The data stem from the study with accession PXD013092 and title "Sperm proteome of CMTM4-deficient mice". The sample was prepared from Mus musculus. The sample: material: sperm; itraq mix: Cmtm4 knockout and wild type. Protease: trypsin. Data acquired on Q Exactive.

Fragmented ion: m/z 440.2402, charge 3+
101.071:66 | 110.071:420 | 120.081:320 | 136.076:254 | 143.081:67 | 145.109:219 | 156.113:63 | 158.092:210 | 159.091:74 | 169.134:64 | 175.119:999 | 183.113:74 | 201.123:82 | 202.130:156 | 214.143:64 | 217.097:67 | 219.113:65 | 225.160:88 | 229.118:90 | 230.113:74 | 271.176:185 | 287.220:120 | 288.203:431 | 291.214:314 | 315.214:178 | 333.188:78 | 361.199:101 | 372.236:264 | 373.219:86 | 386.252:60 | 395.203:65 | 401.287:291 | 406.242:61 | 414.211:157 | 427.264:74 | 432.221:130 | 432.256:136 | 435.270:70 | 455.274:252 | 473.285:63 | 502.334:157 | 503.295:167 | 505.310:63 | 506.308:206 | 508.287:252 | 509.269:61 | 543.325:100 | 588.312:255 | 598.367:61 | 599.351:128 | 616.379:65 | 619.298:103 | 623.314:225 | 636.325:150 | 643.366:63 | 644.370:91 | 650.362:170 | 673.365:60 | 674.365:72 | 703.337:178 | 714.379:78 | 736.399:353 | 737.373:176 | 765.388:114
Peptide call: [+144.1021]-GLGTDDNTLIR, probability 99%
Mods: an iTRAQ 4-plex tag on the N-terminus
Formula: C52[13C]3H95N16[15N]O20
Monoisotopic mass: 1317.7010 Da
Matched intensity: 43%
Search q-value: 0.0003
Marked peaks:
cleaved tag	145.109
y1-17	158.092
y1	175.119
b1	202.130
y2-17	271.176
a2	287.220
y2	288.203
b2	315.214
b3	372.236
y3	401.287
b4-18	455.274
b4	473.285
y4	502.334
b5	588.312
y5-18	598.367
y5-17	599.351
y5	616.379
b6	703.337
y6-17	714.379